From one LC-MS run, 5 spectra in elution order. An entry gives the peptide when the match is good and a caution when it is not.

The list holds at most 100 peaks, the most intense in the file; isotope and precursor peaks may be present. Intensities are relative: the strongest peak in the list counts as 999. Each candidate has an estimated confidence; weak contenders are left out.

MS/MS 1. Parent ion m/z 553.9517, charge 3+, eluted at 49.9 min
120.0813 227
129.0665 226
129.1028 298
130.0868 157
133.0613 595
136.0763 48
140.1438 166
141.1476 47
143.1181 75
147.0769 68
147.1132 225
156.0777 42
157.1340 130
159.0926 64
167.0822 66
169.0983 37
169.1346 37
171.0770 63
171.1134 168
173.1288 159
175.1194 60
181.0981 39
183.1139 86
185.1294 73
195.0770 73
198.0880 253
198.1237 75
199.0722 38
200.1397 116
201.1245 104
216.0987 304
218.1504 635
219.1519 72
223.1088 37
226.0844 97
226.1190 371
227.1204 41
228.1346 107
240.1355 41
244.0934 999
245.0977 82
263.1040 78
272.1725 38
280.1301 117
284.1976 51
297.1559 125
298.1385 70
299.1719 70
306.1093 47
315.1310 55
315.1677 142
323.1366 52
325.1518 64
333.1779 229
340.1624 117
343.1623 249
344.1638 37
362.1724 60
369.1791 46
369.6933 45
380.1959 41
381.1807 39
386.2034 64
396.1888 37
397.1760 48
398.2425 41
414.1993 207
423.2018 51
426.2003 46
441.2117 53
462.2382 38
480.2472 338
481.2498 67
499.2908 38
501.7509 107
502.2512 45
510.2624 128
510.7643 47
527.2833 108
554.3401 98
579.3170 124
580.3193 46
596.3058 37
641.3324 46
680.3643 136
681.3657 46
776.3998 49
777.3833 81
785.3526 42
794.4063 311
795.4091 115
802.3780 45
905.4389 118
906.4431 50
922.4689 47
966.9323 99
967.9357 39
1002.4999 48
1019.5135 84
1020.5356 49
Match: N[Deamidated]QVALNPQNTVFDAK (75%) / NQ[Deamidated]VALNPQNTVFDAK (25%)
These differ only in where the modification sits.
Peak identities for the first candidate: [(120.0813, "immonium F"), (129.1028, "y_1-H2O"), (130.0868, "y_1-NH3"), (143.1181, "internal VA-CO"), (147.1132, "y_1"), (157.1340, "internal AL-CO"), (171.1134, "internal VA"), (185.1294, "internal AL"), (198.1237, "internal PQ-CO"), (200.1397, "y_2-H2O"), (201.1245, "y_2-NH3"), (216.0987, "a_2"), (218.1504, "y_2"), (219.1519, "y_2 M+1"), (226.0844, "b_2-H2O"), (226.1190, "internal PQ"), (227.1204, "internal PQ M+1"), (228.1346, "internal QV"), (244.0934, "b_2"), (245.0977, "b_2 M+1"), (263.1040, "internal FD"), (284.1976, "internal VAL"), (299.1719, "internal QVA"), (315.1677, "a_3"), (325.1518, "b_3-H2O"), (333.1779, "y_3"), (340.1624, "internal NPQ"), (343.1623, "b_3"), (344.1638, "b_3 M+1"), (362.1724, "internal VFD"), (386.2034, "a_4"), (396.1888, "b_4-H2O"), (397.1760, "b_4-NH3"), (398.2425, "internal VALN"), (414.1993, "b_4"), (441.2117, "internal PQNT"), (462.2382, "y_4-H2O"), (480.2472, "y_4"), (481.2498, "y_4 M+1"), (499.2908, "a_5"), (501.7509, "y_9-NH3²⁺"), (502.2512, "y_9-NH3²⁺ M+1"), (510.2624, "y_9²⁺"), (510.7643, "y_9²⁺ M+1"), (527.2833, "b_5"), (579.3170, "y_5"), (580.3193, "y_5 M+1"), (641.3324, "b_6"), (680.3643, "y_6"), (681.3657, "y_6 M+1"), (776.3998, "y_7-H2O"), (777.3833, "y_7-NH3"), (794.4063, "y_7"), (795.4091, "y_7 M+1"), (905.4389, "y_8-NH3"), (906.4431, "y_8-NH3 M+1"), (922.4689, "y_8"), (1002.4999, "y_9-NH3"), (1019.5135, "y_9")]

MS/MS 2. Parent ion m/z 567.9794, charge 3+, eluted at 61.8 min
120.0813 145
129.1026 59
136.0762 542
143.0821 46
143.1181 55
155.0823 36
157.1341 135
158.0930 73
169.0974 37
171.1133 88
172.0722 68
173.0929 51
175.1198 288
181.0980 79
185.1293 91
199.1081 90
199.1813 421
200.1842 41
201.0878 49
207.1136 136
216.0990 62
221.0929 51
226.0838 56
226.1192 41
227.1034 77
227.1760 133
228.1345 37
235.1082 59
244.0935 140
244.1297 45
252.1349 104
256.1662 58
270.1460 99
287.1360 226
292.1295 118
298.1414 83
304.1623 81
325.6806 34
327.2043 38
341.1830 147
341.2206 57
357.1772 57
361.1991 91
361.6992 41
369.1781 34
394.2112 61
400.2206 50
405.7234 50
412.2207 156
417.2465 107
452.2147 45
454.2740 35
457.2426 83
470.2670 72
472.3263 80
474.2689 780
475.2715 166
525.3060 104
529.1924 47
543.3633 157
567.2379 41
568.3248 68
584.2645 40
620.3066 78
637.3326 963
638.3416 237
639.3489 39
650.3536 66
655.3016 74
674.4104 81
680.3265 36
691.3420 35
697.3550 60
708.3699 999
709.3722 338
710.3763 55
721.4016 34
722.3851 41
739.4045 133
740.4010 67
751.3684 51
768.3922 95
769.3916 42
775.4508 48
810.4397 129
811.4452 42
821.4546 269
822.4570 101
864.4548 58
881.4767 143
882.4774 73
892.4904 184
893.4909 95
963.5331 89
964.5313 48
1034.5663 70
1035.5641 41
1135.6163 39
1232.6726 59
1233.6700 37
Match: no confident match

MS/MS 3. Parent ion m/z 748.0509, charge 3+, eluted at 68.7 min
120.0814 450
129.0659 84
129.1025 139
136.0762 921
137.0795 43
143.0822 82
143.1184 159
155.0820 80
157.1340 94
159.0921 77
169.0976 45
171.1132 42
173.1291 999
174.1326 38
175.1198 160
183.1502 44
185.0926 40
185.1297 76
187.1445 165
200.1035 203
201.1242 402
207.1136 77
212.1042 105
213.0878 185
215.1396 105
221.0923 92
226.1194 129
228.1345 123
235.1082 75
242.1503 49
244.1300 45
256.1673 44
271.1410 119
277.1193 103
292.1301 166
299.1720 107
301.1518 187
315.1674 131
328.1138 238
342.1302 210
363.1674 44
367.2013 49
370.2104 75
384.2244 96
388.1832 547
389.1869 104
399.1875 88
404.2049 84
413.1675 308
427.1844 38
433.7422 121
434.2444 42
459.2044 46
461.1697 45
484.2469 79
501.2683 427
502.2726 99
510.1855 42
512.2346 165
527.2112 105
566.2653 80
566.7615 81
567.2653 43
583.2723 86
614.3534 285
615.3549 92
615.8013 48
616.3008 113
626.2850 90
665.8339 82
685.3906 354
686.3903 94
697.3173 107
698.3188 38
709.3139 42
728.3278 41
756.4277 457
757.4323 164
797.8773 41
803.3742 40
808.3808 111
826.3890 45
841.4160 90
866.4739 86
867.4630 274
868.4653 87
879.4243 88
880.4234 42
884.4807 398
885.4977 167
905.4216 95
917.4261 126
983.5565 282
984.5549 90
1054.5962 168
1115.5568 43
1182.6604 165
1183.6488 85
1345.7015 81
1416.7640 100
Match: SINPDEAVAYGAAVQAAILSGD[Dehydrated]K (90%)
PTMs: dehydration on D22
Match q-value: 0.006
Residues whose order the peaks leave open: S1-I2, P4-V8, G11-A12, D22-K23
Peak identities: [(129.0659, "internal GA"), (129.1025, "y_1-H2O"), (136.0762, "immonium Y"), (137.0795, "immonium Y M+1"), (143.0822, "internal AA"), (143.1184, "internal AV-CO"), (157.1340, "internal AI-CO"), (171.1132, "internal AV"), (173.1291, "a_2"), (174.1326, "a_2 M+1"), (185.0926, "internal PD-CO"), (185.1297, "internal AI"), (200.1035, "internal QA"), (201.1242, "b_2"), (207.1136, "internal AY-CO"), (212.1042, "internal NP"), (213.0878, "internal PD"), (221.0923, "internal YG"), (226.1194, "y_2-H2O"), (228.1345, "internal IN"), (235.1082, "internal AY"), (242.1503, "internal AVA"), (244.1300, "y_2"), (256.1673, "internal AAI"), (271.1410, "internal QAA"), (292.1301, "internal AYG"), (299.1720, "internal AVQ"), (301.1518, "y_3"), (315.1674, "b_3"), (342.1302, "internal PDE"), (363.1674, "internal AYGA"), (370.2104, "internal AAVQ"), (384.2244, "internal QAAI"), (388.1832, "y_4"), (389.1869, "y_4 M+1"), (413.1675, "internal PDEA"), (433.7422, "y_9-H2O²⁺"), (434.2444, "y_9-H2O²⁺ M+1"), (484.2469, "y_5-NH3"), (501.2683, "y_5"), (502.2726, "y_5 M+1"), (512.2346, "internal PDEAV"), (583.2723, "internal PDEAVA"), (614.3534, "y_6"), (615.3549, "y_6 M+1"), (685.3906, "y_7"), (686.3903, "y_7 M+1"), (709.3139, "b_7-H2O"), (756.4277, "y_8"), (757.4323, "y_8 M+1"), (808.3808, "b_8-H2O"), (826.3890, "b_8"), (866.4739, "y_9-H2O"), (867.4630, "y_9-NH3"), (868.4653, "y_9-NH3 M+1"), (879.4243, "b_9-H2O"), (880.4234, "b_9-H2O M+1"), (884.4807, "y_9"), (983.5565, "y_10"), (984.5549, "y_10 M+1"), (1054.5962, "y_11"), (1182.6604, "y_13"), (1345.7015, "y_14"), (1416.7640, "y_15")]

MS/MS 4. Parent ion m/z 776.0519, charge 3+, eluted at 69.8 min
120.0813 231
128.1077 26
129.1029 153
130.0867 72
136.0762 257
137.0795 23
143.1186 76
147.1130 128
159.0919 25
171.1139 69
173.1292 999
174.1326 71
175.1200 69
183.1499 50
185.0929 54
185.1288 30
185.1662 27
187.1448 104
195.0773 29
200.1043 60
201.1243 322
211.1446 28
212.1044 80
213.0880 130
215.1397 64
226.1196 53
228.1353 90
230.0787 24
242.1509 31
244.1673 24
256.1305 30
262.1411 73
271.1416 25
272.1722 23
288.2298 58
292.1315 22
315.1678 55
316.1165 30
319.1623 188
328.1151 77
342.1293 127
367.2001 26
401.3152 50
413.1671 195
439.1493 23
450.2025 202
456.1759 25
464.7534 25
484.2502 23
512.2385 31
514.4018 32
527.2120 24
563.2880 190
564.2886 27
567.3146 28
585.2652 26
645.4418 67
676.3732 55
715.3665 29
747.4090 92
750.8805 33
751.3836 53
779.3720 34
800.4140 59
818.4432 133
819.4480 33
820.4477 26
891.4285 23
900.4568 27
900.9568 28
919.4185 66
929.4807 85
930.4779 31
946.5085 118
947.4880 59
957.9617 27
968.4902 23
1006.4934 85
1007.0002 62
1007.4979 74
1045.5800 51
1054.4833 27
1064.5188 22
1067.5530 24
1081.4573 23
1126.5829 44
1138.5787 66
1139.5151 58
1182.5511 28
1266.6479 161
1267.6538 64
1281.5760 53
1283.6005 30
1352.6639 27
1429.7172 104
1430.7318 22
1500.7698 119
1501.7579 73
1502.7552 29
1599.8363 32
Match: unidentified

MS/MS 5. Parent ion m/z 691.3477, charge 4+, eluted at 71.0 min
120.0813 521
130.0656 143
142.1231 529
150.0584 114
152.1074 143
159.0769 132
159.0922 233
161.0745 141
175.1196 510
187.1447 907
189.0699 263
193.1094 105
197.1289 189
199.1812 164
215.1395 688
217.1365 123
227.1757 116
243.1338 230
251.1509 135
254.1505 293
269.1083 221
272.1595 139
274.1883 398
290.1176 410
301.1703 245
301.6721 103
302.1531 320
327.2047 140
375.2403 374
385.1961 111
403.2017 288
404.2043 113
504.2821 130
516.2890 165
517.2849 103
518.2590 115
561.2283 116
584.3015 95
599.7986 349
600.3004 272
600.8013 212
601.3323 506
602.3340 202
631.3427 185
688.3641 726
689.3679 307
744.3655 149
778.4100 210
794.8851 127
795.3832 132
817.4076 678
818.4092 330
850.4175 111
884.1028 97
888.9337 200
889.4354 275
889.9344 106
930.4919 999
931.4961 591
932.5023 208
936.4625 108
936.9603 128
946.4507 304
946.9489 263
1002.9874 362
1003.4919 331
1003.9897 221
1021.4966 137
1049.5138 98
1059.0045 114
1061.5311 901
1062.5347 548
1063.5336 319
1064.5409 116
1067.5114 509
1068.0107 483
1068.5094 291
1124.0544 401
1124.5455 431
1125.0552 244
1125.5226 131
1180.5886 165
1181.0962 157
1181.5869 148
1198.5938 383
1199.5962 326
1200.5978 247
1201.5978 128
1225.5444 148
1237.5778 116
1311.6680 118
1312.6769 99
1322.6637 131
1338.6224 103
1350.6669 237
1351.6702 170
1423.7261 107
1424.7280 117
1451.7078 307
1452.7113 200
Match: ITGMLLEIDNSELLHMLESPESLR and a sodium ion in place of a proton (+21.982 Da), position not fixed by the fragments (90%)
Peak identities: [(159.0769, "internal TG"), (161.0745, "internal GM-CO"), (175.1196, "y_1"), (187.1447, "a_2"), (189.0699, "internal GM"), (197.1289, "b_2-H2O"), (199.1812, "internal LL-CO"), (215.1395, "b_2"), (227.1757, "internal LL"), (243.1338, "internal LE"), (251.1509, "internal LH"), (254.1505, "b_3-H2O"), (269.1083, "internal HM"), (272.1595, "b_3"), (290.1176, "internal TGM"), (301.1703, "y_5²⁺"), (301.6721, "y_5²⁺ M+1"), (302.1531, "internal GML"), (375.2403, "y_3"), (385.1961, "b_4-H2O"), (403.2017, "b_4"), (404.2043, "b_4 M+1"), (504.2821, "y_4"), (516.2890, "b_5"), (584.3015, "y_5-NH3"), (599.7986, "y_10²⁺"), (600.3004, "y_10²⁺ M+1"), (600.8013, "y_10²⁺ M+2"), (601.3323, "y_5"), (602.3340, "y_5 M+1"), (688.3641, "y_6"), (689.3679, "y_6 M+1"), (817.4076, "y_7"), (818.4092, "y_7 M+1"), (888.9337, "y_15²⁺"), (889.4354, "y_15²⁺ M+1"), (889.9344, "y_15²⁺ M+2"), (930.4919, "y_8"), (931.4961, "y_8 M+1"), (932.5023, "y_8 M+2"), (946.4507, "y_16²⁺"), (946.9489, "y_16²⁺ M+1"), (1002.9874, "y_17²⁺"), (1003.4919, "y_17²⁺ M+1"), (1003.9897, "y_17²⁺ M+2"), (1059.0045, "y_18-NH3²⁺"), (1061.5311, "y_9"), (1062.5347, "y_9 M+1"), (1063.5336, "y_9 M+2"), (1064.5409, "y_9 M+3"), (1067.5114, "y_18²⁺"), (1068.0107, "y_18²⁺ M+1"), (1068.5094, "y_18²⁺ M+2"), (1124.0544, "y_19²⁺"), (1180.5886, "y_20²⁺"), (1181.0962, "y_20²⁺ M+1"), (1198.5938, "y_10"), (1199.5962, "y_10 M+1"), (1200.5978, "y_10 M+2"), (1201.5978, "y_10 M+3"), (1311.6680, "y_11"), (1312.6769, "y_11 M+1"), (1338.6224, "b_12"), (1451.7078, "b_13"), (1452.7113, "b_13 M+1")]

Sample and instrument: Organism of origin: Homo sapiens. Anti-Flag immunoprecipitation of YAP from transfected HEK293T cells, trypsin digestion 16 h, C18 ZipTip desalting; nano-LC (Easy nLC, 12 cm C18 1.9 µm column) on LTQ Orbitrap Elite; label-free phosphosite quantitation by extracted ion chromatograms. Recorded for this sample: strain: HEK293T; material: cells; genotype: Flag-YAP with HA-TAK1 kinase-dead overexpression; extract: anti-Flag immunoprecipitate (YAP). The proteins were cleaved with trypsin. These are HCD spectra acquired on LTQ Orbitrap Elite.